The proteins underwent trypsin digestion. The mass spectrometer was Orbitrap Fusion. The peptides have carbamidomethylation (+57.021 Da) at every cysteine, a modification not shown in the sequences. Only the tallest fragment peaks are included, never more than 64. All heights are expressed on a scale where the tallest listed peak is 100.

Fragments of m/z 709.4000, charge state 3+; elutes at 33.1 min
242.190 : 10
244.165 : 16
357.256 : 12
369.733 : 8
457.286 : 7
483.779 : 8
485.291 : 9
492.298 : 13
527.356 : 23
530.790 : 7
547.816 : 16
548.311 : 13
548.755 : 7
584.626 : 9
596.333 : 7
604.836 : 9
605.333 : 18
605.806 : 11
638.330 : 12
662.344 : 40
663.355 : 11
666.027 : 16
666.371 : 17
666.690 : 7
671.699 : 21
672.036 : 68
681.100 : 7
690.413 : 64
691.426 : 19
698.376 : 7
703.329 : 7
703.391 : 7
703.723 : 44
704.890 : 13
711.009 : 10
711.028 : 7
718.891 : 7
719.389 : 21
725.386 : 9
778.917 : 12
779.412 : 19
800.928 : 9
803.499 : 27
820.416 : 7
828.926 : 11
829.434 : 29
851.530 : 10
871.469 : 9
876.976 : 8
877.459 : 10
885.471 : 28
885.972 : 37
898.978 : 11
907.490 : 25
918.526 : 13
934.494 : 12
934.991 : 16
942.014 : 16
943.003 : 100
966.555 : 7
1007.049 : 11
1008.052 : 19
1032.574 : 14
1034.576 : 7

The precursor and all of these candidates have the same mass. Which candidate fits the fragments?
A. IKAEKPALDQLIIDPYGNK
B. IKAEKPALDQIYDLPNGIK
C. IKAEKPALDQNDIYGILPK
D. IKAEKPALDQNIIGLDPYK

C

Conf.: near certain
Peak labels:
- y2, 244.165
- y3, 357.256
- y5, 527.356
- y6, 690.413
- y7, 803.499
- y8, 918.526
- y9, 1032.574
- y11^2, 638.330
- y14^2, 778.917
- y16^2, 907.490
- y17^2, 943.003
- y18^2, 1007.049
- y18^3, 671.699
- b2, 242.190
- b7^2, 369.733
- b8, 851.530
- b9, 966.555
- b9^2, 483.779
- b10^2, 547.816
- b11^2, 604.836
- b12^2, 662.344
- b13^2, 718.891
- b15^2, 828.926
- b16^2, 885.471
- b17^2, 942.014
- y16-NH3^2, 898.978
- y17-NH3^2, 934.494
- b11-NH3^2, 596.333
- b15-NH3^2, 820.416
- b16-NH3^2, 876.976
- parent-H2O^3, 703.391
- parent-NH3^3, 703.723
- y14^2+i, 779.412
- b16^2+i, 885.972
- y17-NH3^2+i, 934.991